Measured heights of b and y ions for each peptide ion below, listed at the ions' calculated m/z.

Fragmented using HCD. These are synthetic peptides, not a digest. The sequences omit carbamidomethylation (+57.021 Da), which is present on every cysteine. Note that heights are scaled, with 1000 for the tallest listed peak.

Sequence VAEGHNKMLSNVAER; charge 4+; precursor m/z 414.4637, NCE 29
171.113; 120 = b2
175.119; 290 = y1
188.103; 30 = y3^2
304.162; 250 = y2
375.199; 1000 = y3
433.559; 20 = y11^3
452.566; 40 = y12^3
474.267; 300 = y4
519.260; 60 = y14^3
534.269; 30 = b10^2
581.306; 20 = y10^2
588.310; 130 = y5
591.290; 50 = b11^2
608.279; 20 = b6
675.342; 190 = y6
676.343; 60 = b13^2
678.346; 40 = y12^2
736.374; 10 = b7
788.426; 80 = y7
867.414; 20 = b8
919.467; 50 = y8

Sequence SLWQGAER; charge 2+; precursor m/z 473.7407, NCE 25
175.119; 40 = y1
201.123; 240 = b2
304.162; 30 = y2
373.683; 690 = y6^2
375.199; 40 = y3
387.203; 80 = b3
430.225; 40 = y7^2
432.220; 650 = y4
515.261; 30 = b4
560.279; 600 = y5
746.358; 1000 = y6

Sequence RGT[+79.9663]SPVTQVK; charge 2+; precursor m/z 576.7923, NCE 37
147.113; 1000 = y1
214.130; 250 = b2
246.181; 750 = y2
290.118; 70 = b5^2
339.652; 50 = b6^2
374.240; 80 = y3
390.176; 290 = b7^2
395.144; 190 = b3
454.205; 40 = b8^2
475.287; 280 = y4
482.176; 220 = b4
579.229; 40 = b5
671.409; 130 = y6
678.297; 580 = b6
758.441; 270 = y7
779.345; 110 = b7
907.403; 360 = b8
1006.472; 100 = b9

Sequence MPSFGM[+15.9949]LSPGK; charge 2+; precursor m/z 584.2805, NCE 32
147.113; 100 = y1
204.134; 120 = y2
229.101; 120 = b2
301.187; 910 = y3
316.133; 130 = b3
388.219; 280 = y4
426.718; 30 = y8^2
463.201; 20 = b4
470.234; 30 = y9^2
501.303; 80 = y5
518.760; 1000 = y10^2
520.222; 20 = b5
648.339; 40 = y6
667.258; 40 = b6
705.360; 270 = y7
780.342; 20 = b7
852.428; 220 = y8
867.374; 40 = b8
939.460; 440 = y9
1036.513; 290 = y10

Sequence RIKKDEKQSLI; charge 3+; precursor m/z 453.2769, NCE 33
132.102; 740 = y1
245.186; 140 = y2
263.695; 320 = b4^2
270.192; 80 = b2
321.208; 200 = b5^2
385.730; 80 = b6^2
398.287; 340 = b3
449.777; 320 = b7^2
513.806; 470 = b8^2
526.382; 100 = b4
557.322; 1000 = b9^2
588.372; 40 = y5
613.864; 910 = b10^2
641.409; 220 = b5
717.414; 20 = y6
770.452; 130 = b6
832.441; 30 = y7
898.547; 120 = b7
1026.605; 40 = b8

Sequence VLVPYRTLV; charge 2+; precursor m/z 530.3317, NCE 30
118.086; 20 = y1
213.160; 740 = b2
231.170; 120 = y2
312.228; 60 = b3
374.721; 320 = y6^2
424.255; 70 = y7^2
651.382; 40 = y5
748.435; 1000 = y6
847.504; 220 = y7
960.588; 20 = y8